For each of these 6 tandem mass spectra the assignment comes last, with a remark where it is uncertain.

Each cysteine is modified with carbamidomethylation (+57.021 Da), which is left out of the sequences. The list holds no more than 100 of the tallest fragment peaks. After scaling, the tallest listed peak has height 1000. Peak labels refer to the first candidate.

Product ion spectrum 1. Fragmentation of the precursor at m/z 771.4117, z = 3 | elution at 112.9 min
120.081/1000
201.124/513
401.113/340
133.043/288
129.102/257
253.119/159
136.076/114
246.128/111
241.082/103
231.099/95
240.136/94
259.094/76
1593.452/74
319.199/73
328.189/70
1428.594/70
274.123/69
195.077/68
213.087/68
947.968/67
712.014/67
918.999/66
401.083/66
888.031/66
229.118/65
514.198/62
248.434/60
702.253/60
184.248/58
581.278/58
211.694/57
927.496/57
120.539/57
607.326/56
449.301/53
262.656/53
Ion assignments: no assignments
ID: unidentified

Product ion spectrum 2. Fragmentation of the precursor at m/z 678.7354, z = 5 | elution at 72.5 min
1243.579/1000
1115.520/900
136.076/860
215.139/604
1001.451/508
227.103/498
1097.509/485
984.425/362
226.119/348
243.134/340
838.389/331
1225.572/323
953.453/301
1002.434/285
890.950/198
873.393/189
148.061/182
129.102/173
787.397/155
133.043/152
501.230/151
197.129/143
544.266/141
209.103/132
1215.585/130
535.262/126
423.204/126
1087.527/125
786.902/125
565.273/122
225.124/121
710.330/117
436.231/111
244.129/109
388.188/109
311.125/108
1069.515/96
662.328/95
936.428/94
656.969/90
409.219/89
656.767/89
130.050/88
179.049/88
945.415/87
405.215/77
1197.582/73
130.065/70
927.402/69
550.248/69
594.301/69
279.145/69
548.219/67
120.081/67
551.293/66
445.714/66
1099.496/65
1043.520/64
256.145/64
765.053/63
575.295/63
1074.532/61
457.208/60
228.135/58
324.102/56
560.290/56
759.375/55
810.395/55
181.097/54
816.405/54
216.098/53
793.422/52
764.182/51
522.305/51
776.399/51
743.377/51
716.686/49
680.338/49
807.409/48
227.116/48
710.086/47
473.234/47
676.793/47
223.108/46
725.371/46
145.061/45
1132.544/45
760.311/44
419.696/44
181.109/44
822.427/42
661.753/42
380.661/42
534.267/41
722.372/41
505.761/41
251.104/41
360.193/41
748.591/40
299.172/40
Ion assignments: no assignments
ID: unidentified

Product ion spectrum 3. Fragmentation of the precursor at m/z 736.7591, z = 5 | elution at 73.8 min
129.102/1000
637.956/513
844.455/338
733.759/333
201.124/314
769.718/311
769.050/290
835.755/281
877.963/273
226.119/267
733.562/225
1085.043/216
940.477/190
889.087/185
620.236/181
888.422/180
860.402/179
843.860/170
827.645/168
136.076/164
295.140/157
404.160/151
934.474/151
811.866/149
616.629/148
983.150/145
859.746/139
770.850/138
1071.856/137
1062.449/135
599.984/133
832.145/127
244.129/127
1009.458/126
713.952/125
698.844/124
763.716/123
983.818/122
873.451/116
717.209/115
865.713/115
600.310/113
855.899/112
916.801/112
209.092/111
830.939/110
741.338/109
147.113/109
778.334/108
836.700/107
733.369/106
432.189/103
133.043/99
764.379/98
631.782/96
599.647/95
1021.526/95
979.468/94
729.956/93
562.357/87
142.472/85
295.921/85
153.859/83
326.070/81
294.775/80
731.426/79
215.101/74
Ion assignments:
- y1, 147.11
- y7, 844.46
- y16+++, 599.65
- y21+++, 769.05
- y23+++, 835.76
- y24+++, 873.45
- y27+++, 983.15
- b2, 244.13
- b3, 404.16
- b5, 620.24
- b9, 1062.45
- b11++, 631.78
- b20+++, 741.34
- b24+++, 865.71
- y1-H2O, 129.10
- b2-H2O, 226.12
- imm. C(cam), 133.04
- y16+++ isotope, 599.98
ID: DKCSELEAELSLHANGEHSNSNTALKNEINNIK
Estimated confidence: strong, 90%
PTMs: only the fixed ones | Mass error: +1.3 ppm | Residues whose order the peaks leave open: D1-K2, S4-E5, E7-E9, H13-E17, H18-N20, S21-A24, L25-K26, N27-I32

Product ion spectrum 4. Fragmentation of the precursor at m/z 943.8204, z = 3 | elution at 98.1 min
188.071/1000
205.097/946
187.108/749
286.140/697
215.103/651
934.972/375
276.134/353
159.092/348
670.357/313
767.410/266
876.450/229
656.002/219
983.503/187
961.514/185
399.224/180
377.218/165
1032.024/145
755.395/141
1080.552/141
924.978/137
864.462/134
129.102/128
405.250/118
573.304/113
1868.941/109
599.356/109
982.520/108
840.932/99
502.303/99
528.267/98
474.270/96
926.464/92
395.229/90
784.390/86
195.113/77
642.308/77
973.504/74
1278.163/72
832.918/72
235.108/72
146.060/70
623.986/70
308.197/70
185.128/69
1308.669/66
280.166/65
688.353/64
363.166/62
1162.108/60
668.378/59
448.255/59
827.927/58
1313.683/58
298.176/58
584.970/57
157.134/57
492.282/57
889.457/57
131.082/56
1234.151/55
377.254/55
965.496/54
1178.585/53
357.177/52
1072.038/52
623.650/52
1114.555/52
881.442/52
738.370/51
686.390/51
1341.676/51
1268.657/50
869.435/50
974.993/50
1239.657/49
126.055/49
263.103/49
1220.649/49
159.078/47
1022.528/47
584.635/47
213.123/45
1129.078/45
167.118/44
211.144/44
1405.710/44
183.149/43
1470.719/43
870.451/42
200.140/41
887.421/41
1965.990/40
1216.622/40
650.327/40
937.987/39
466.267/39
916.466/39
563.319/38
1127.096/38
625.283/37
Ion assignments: no assignments
ID: unassigned

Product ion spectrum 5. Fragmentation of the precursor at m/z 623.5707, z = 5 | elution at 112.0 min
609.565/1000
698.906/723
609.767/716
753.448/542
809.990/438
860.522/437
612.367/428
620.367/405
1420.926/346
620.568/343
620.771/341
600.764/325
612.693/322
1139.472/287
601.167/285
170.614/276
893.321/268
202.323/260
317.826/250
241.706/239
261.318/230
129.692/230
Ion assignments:
- y12++, 698.91
- y16+++, 612.37
- b13++, 753.45
- b14++, 809.99
ID: DLVRKLGERVLPEIVPILERGLRSERA
Estimated confidence: weak, 60%
Could also be: none of these (weak, 40%)

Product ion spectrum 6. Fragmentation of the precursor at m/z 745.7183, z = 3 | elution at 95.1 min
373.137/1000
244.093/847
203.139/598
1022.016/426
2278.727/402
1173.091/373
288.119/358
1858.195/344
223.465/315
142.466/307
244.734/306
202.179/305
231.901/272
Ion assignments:
- y2, 203.14
- b2, 244.09
- b3, 373.14
- int TGE, 288.12
ID: DQEVYSPKILVTDSATGEVLA
Estimated confidence: weak, 60%
Could also be: none of these (weak, 40%)

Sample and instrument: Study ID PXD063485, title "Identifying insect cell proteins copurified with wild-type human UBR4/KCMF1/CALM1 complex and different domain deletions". Origin (species): Trichoplusia ni. Conditions of this sample: strain: High Five cells; material: purified recombinant human UBR4/KCMF1/CALM1 complex with copurified insect proteins; extract: HisTrap affinity and size-exclusion purification. Enzymatic digestion was performed using Asp-N. Data were collected with HCD fragmentation on Orbitrap Exploris 480.